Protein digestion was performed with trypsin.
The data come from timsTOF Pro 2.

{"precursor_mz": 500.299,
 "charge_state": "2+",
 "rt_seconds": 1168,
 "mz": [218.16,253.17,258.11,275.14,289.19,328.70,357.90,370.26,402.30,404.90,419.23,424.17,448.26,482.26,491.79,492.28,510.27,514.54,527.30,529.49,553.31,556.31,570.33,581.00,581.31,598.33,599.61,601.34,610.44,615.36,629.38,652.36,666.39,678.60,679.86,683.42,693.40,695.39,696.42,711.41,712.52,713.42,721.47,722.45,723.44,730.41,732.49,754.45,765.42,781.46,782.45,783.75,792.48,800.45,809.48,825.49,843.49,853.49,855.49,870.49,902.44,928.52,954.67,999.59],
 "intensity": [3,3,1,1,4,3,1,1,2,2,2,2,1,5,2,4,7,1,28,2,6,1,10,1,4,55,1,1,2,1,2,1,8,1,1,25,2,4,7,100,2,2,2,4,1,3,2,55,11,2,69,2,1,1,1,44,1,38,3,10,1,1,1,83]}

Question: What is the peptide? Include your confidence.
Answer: RLQEALAAK
Match confidence: high

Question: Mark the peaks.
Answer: 730.41 -> y7, 843.49 -> y8, 527.30 -> b4, 598.33 -> b5, 711.41 -> b6, 782.45 -> b7, 853.49 -> b8, 825.49 -> y8-H2O, 510.27 -> b4-NH3, 581.31 -> b5-NH3, 693.40 -> b6-H2O, 765.42 -> b7-NH3, 370.26 -> a3, 491.79 -> precursor-NH3^2+, 999.59 -> precursor, 258.11 -> int. QE

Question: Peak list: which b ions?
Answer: b4, b5, b6, b7 and b8.

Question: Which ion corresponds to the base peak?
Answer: m/z 711.41 = b6; the first 6 residues (RLQEAL), charge 1+.

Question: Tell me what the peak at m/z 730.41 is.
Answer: m/z 730.41, ion y7, the last 7 residues (QEALAAK), charge 1+.

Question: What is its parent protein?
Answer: Golgin subfamily A member 3 (GOLGA3, Q08378), residues 1009 to 1017.